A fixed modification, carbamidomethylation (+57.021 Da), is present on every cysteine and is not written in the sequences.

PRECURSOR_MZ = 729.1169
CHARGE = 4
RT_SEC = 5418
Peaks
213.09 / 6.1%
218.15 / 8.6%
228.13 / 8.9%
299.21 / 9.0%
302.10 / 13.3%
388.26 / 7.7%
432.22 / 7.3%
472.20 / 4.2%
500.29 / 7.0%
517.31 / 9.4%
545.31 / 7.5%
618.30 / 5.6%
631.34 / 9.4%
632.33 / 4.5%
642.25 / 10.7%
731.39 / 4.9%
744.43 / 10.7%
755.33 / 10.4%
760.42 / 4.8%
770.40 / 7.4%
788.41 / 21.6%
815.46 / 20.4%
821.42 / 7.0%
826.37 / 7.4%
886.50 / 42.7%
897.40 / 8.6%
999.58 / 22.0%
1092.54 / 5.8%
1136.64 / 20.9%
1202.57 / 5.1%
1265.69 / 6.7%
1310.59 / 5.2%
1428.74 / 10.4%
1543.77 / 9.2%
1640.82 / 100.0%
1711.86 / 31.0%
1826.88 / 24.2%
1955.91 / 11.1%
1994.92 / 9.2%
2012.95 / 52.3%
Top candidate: LGGVFAWGLGEDAPDYEHLAALNEGLAK
Confidence: almost certain
Not ruled out: none found
Mods: none; Calculated monoisotopic mass: 2912.4345 Da; Precursor error: +1.4 ppm; Matched intensity: 82%; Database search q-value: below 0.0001; Protein: chitinase (SMACR_07398, A0A8S8ZNH4); Position in protein: 359-386; Observed mass: 2912.438 Da; Residues whose order the peaks leave open: L1-G3, V4-A6, G10-E11, N23-E24, G25-L26, A27-K28
Interpreted peaks:
* 213.09 = int. PD
* 218.15 = y2
* 228.13 = b3
* 302.10 = int. GED
* 388.26 = y4
* 545.31 = b6
* 631.34 = y6
* 642.25 = int. PDYEH
* 731.39 = b7
* 744.43 = y7
* 755.33 = int. PDYEHL
* 770.40 = b8-H2O
* 788.41 = b8
* 815.46 = y8
* 886.50 = y9
* 999.58 = y10
* 1136.64 = y11
* 1202.57 = b12
* 1265.69 = y12
* 1428.74 = y13
* 1543.77 = y14
* 1640.82 = y15
* 1711.86 = y16
* 1826.88 = y17
* 2012.95 = y19

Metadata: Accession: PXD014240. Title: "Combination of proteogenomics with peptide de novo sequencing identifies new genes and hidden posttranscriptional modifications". Sample from Sordaria macrospora. Sample details: strain: R19027 (wild type); genotype: wild type; genome: PRJNA391581; material: mycelium; time: 7 days; medium: BMM liquid medium; method: trypsin digestion, pH 8. The enzyme used for digestion was trypsin.